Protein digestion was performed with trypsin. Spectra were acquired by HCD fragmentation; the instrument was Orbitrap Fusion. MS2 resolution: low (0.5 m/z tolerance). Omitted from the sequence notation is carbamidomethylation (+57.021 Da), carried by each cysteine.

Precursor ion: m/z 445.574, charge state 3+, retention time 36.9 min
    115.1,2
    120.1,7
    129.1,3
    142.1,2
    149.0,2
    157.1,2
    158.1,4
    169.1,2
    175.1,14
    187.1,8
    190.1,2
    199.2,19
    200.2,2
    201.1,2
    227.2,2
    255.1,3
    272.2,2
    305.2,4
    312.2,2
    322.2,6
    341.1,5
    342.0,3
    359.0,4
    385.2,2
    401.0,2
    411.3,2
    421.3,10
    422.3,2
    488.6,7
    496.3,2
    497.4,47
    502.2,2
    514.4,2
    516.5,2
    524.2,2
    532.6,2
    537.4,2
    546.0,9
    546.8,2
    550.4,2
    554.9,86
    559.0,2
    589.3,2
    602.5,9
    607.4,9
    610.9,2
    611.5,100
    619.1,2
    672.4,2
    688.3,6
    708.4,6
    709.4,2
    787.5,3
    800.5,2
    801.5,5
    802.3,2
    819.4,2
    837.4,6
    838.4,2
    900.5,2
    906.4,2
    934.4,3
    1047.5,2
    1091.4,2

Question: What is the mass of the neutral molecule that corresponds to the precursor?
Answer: 1333.700 Da, from (m/z − 1.00728) × 3.

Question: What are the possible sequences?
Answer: IIDRETGEVFR
Conf.: almost certain

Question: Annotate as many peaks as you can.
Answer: 120.1 = F immonium | 157.1 = y1-18 | 158.1 = y1-17 | 175.1 = y1 | 199.2 = a2 | 227.2 = b2 | 322.2 = y2 | 421.3 = y3 | 422.3 = y3+i | 497.4 = y8(2+) | 546.0 = y9-18(2+) | 550.4 = y4 | 554.9 = y9(2+) | 589.3 = y5-18 | 602.5 = y10-18(2+) | 607.4 = y5 | 611.5 = y10(2+) | 708.4 = y6 | 709.4 = y6+i | 819.4 = y7-18 | 837.4 = y7 | 838.4 = y7+i